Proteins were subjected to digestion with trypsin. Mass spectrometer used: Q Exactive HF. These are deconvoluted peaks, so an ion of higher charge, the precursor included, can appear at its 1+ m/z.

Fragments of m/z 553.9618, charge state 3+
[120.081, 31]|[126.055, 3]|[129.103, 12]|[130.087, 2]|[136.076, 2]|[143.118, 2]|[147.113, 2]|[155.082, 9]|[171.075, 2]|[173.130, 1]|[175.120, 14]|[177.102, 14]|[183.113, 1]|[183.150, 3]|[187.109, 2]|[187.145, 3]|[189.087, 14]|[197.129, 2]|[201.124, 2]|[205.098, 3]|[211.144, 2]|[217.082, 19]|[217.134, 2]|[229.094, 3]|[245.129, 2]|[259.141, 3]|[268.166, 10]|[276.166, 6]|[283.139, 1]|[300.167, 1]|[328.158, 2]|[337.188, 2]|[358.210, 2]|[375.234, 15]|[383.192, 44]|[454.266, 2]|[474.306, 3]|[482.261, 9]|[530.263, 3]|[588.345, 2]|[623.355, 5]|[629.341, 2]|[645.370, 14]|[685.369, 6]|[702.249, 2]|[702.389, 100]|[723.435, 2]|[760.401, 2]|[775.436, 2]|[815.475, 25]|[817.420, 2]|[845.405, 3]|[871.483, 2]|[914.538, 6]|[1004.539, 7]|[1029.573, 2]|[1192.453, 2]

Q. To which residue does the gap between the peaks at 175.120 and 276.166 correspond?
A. The gap amounts to 101.046; the matching residue is threonine (T) at residue mass 101.048.

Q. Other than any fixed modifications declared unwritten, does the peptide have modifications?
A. No modifications to list.

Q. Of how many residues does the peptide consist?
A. The peptide has 16 residues.

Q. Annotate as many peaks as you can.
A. 702.39 = y7, 383.19 = int(PGLD), 120.08 = Imm-F, 815.48 = y8, 217.08 = b2, 375.23 = y3, 645.37 = y6, 189.09 = a2, 175.12 = y1, 268.17 = int(PGL), 155.08 = int(PG), 482.26 = int(PGLDV), 685.37 = y7-NH3, 276.17 = y2, 914.54 = y9, 474.31 = y4, 259.14 = y2-NH3, 845.41 = b8, 229.09 = int(GGN), 1029.57 = y10, 201.12 = int(VT), 588.35 = y5, 217.13 = int(FP-CO), 245.13 = int(FP), 358.21 = y3-NH3, 173.13 = int(VT-CO), 183.11 = int(VT-H2O)

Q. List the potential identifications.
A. SEFPGLDVIGGNVVTR - very strong

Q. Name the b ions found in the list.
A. b2 and b8.

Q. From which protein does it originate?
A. Inosine-5'-monophosphate dehydrogenase (BJF96_g4353, A0A444S9X2), residues 304 to 319.

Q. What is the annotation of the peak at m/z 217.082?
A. That peak, m/z 217.082, is b2: the first 2 residues (SE), charge 1+.